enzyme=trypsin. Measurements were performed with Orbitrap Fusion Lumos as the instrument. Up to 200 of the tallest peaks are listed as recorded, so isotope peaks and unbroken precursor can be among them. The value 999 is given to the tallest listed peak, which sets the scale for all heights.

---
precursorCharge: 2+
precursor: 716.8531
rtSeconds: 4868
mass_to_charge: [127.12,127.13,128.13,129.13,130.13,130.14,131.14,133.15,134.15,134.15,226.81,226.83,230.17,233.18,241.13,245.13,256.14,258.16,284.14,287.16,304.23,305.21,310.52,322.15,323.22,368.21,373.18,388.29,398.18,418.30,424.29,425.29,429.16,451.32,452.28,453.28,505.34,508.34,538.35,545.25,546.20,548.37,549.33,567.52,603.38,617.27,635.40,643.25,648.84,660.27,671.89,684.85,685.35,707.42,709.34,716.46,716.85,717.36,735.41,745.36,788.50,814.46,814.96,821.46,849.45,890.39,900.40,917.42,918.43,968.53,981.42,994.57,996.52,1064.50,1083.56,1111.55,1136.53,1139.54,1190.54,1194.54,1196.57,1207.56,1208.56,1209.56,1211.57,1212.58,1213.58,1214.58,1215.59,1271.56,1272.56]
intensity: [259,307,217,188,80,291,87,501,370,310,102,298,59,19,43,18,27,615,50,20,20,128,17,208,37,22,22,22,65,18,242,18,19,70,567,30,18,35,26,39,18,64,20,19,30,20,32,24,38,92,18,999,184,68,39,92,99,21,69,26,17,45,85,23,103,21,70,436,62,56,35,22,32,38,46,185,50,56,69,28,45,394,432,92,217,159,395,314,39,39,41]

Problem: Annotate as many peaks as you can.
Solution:
| m/z | ion |
|---|---|
| 127.12 | reporter |
| 127.13 | reporter |
| 128.13 | reporter |
| 129.13 | reporter |
| 130.13 | reporter |
| 130.14 | reporter |
| 131.14 | reporter |
| 133.15 | reporter |
| 134.15 | reporter |
| 134.15 | reporter |
| 258.16 | y2-64 |
| 305.21 | tag ion |
| 322.15 | y2 |
| 373.18 | y3-64 |
| 398.18 | PWN internal |
| 424.29 | a1 |
| 425.29 | a1 13C |
| 452.28 | b1 |
| 453.28 | b1 13C |
| 545.25 | PWNF internal |
| 549.33 | b2 |
| 660.27 | PWNFD internal |
| 684.85 | prec-64^2 |
| 685.35 | prec-64^2 13C |
| 707.42 | a3 |
| 716.85 | prec^2 |
| 717.36 | prec^2 13C |
| 735.41 | b3 |
| 821.46 | a4 |
| 849.45 | b4 |
| 917.42 | y7-64 |
| 918.43 | y7-64 13C |
| 968.53 | a5 |
| 981.42 | y7 |
| 996.52 | b5 |
| 1083.56 | a6 |
| 1111.55 | b6 |

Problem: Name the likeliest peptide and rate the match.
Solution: [TMTpro]-FPWNFDM[Oxidation]R
Probability: 99%

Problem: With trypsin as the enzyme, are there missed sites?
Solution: Missed cleavages: none.

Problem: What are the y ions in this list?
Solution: y2 and y7.